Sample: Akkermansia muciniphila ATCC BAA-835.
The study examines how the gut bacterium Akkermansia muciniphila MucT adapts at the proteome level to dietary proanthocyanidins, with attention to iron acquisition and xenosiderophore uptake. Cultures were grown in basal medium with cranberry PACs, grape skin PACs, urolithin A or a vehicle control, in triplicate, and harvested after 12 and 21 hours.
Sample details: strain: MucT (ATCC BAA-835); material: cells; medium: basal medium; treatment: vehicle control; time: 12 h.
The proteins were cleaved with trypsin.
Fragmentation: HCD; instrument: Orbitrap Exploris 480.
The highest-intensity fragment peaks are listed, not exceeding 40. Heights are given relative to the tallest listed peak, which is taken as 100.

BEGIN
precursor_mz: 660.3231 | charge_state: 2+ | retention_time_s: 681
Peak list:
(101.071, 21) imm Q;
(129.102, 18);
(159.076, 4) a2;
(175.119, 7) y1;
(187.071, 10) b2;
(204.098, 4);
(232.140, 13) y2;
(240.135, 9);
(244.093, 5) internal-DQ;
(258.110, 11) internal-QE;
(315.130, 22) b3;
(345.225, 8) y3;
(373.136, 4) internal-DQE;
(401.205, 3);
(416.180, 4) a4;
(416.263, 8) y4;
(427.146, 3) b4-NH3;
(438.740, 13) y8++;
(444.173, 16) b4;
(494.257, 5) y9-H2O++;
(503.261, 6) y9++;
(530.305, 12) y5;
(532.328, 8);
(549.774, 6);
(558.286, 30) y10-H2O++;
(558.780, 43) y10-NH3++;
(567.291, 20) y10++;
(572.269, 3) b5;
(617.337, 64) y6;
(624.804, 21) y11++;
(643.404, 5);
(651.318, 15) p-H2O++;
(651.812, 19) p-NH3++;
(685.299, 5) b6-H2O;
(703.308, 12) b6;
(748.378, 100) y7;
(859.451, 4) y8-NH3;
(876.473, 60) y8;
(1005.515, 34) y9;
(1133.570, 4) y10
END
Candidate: ADQEKMSNALGR
Conf.: 99%
Modified residues: none
Explained intensity: 92%
Order not fixed by the main ion series: none